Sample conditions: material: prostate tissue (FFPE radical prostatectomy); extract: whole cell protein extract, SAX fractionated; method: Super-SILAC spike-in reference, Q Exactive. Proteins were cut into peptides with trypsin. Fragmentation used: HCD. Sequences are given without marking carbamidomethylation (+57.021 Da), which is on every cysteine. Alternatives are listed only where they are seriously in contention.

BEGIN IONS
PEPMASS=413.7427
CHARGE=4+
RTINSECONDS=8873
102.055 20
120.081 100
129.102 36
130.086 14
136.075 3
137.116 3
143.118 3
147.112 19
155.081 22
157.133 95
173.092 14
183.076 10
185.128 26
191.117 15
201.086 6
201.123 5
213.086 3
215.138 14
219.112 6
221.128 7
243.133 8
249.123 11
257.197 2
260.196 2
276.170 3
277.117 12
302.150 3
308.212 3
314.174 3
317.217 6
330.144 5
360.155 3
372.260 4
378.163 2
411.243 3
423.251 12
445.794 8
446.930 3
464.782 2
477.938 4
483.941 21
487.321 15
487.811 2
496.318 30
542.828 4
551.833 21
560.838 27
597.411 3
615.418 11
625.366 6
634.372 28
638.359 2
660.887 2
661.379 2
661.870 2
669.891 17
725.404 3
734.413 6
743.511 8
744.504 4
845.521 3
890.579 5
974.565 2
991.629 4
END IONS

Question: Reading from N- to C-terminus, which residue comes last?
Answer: Lysine (K).

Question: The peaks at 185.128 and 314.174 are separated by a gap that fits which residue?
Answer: A gap of 129.046 fits glutamate (E), residue mass 129.043.

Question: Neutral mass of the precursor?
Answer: 1650.942 Da = 4 × (m/z − 1.00728).

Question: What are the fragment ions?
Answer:
y1 +K	147.112
y2 +L	260.196
y3 +G	317.217
y5 +GL	487.321
y6 +K	615.418
y6++	308.212
y7 +K	743.511
y7++	372.260
y8 +F	890.579
y8++	445.794
y9 +T	991.629
y9++	496.318
y10++ +E	560.838
y11++ +F	634.372
y11+++	423.251
y12++ +A	669.891
y12+++	446.930
y13++ +E	734.413
b2 +AL	185.128
b3 +E	314.174
y1-H2O	129.102
y1-NH3	130.086
y10-H2O++	551.833
y11-H2O++	625.366
y12-H2O++	660.887
y12-NH3++	661.379
y13-H2O++	725.404
a2	157.133
internal EA-CO	173.092
internal EA-H2O	183.076
internal AF-CO	191.117
internal EA	201.086
internal LE-CO	215.138
internal AF	219.112
internal TF-CO	221.128
internal LE	243.133
internal TF	249.123
internal KK	257.197
internal FK	276.170
internal FE	277.117
internal FET-H2O	360.155
internal FET	378.163
imm E	102.055
imm F	120.081

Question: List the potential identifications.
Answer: ALEAFETFKKGLGLK (secure)

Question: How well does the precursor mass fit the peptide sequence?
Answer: Against the calculated m/z of 413.7409, the error is +4.4 ppm.

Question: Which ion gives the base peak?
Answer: Peak m/z 120.081 -> imm F: the immonium ion of phenylalanine.